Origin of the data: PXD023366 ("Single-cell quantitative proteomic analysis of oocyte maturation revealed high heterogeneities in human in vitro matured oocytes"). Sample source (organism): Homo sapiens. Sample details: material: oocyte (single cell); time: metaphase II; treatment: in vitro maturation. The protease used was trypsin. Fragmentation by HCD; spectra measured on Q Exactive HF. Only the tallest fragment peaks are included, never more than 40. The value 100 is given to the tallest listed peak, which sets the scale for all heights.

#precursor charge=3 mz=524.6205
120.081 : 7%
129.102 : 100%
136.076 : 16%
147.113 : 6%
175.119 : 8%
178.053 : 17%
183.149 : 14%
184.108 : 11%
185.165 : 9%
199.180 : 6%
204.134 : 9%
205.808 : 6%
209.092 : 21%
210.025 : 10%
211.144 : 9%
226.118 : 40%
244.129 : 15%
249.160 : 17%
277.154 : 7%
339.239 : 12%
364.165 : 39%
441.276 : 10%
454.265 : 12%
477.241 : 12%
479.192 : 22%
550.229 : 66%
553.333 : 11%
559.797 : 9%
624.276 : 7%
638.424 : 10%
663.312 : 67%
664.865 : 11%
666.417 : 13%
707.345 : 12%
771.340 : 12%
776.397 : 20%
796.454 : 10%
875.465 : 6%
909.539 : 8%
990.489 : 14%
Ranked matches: {"DKPLKDVIIADC(+57.02)GK": 0.99}
Precursor error: +0.5 ppm
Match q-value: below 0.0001
Protein: Peptidyl-prolyl cis-trans isomerase B (PPIB, P23284)
Position in protein: 191-204
Taxon: Homo sapiens
Peak assignments: [(147.11, "y1 +K"), (204.13, "y2 +G"), (364.17, "y3 +C(+57.02)"), (479.19, "y4 +D"), (550.23, "y5 +A"), (663.31, "y6 +I"), (776.40, "y7 +I"), (875.47, "y8 +V"), (990.49, "y9 +D"), (559.80, "y10++ +K"), (664.87, "y12++ +PL"), (244.13, "b2 +DK"), (454.27, "b4 +PL"), (796.45, "b7 +KDV"), (909.54, "b8 +I"), (129.10, "y1-H2O"), (226.12, "b2-H2O"), (183.15, "internal PL-CO"), (211.14, "internal PL"), (339.24, "internal KPL"), (553.33, "internal PLKDV"), (666.42, "internal PLKDVI")]